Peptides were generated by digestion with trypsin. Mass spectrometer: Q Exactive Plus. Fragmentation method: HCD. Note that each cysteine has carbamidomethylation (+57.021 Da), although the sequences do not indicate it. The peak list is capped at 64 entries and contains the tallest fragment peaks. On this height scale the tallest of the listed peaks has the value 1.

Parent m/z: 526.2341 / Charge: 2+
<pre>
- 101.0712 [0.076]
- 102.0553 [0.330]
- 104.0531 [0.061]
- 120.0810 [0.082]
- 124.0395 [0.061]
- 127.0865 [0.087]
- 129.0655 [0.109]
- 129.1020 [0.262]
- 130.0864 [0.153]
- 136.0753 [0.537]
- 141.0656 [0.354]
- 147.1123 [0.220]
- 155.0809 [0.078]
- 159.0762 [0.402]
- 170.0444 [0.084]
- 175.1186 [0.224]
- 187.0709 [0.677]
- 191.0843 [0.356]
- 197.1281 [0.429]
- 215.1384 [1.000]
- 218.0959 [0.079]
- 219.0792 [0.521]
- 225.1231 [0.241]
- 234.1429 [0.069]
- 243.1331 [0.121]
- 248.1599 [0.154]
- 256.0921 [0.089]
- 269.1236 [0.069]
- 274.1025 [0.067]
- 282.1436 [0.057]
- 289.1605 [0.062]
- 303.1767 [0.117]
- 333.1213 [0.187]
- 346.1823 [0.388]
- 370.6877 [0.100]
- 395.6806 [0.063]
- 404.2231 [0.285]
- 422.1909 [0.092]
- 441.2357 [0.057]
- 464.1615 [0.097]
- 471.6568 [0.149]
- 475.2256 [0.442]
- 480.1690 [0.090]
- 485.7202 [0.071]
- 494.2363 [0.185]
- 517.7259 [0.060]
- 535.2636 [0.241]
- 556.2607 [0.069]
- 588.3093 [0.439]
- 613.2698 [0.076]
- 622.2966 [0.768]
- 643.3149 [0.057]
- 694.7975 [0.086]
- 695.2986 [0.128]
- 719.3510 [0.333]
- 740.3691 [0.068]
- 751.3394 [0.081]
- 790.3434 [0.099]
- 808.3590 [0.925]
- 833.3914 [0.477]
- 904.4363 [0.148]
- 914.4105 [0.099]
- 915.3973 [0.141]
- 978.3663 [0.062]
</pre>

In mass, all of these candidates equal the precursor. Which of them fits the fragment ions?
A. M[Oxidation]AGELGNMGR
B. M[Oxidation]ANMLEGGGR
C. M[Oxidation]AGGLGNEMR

Which one? B, M[Oxidation]ANMLEGGGR. Count of matched b and y ions: 4 for A, 11 for B and 6 for C.

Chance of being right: 90%
Assigned peaks: 175.1186 (y1), 289.1605 (y3), 346.1823 (y4), 475.2256 (y5), 588.3093 (y6), 719.3510 (y7), 833.3914 (y8), 904.4363 (y9), 219.0792 (b2), 333.1213 (b3), 464.1615 (b4), 155.0809 (b2-CH4SO), 269.1236 (b3-CH4SO), 191.0843 (a2), 494.2363 (precursor-CH4SO++), 517.7259 (precursor-NH3++), 102.0553 (immonium E), 104.0531 (immonium M)